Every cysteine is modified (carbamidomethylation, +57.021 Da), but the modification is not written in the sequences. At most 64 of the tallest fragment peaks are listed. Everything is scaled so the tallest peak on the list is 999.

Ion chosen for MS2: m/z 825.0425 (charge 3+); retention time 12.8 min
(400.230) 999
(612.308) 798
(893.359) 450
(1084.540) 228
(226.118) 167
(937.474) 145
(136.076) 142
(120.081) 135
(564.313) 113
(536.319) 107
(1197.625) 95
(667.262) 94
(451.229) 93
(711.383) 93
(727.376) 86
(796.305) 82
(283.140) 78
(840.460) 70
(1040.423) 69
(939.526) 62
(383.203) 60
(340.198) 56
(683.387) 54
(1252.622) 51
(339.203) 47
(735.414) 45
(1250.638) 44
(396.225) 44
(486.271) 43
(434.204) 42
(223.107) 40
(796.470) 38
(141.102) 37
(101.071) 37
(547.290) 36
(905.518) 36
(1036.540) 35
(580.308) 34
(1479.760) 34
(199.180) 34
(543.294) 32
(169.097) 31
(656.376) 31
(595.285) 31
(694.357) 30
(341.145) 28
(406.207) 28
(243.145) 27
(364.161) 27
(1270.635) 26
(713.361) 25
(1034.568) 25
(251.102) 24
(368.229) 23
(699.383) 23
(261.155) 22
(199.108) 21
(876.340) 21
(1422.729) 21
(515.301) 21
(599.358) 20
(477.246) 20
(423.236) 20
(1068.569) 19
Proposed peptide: IISEHFLVEDSYFPENMCSR
Estimated confidence: very strong, 99%
Next best: none
Chemical formula: C109H161N27O35S2
Monoisotopic mass: 2472.1090 Da
Share of listed intensity explained: 25%
Bonds covered: 10 of 19
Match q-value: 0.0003
Precursor neutral mass: 2472.106 Da
Peak labels:
667.262,y5
796.305,y6
893.359,y7
1040.423,y8
580.308,b5
727.376,b6
840.460,b7
939.526,b8
1068.569,b9
1270.635,b11
1252.622,b11-H2O
199.180,a2
699.383,a6
341.145,int(PEN)
120.081,imm(F)
136.076,imm(Y)
Another precursor seems to contribute: SYFSEEGIGYNIIR (2+, m/z 824.40): b2 251.102, y6 735.414, y8 905.518, y9 1034.568, y11 1250.638

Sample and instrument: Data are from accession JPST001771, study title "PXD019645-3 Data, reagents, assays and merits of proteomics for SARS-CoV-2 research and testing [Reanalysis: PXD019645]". Recorded for this sample: material: cells. Peptides were produced with trypsin as the protease. Tandem mass spectra were obtained on Orbitrap Fusion Lumos.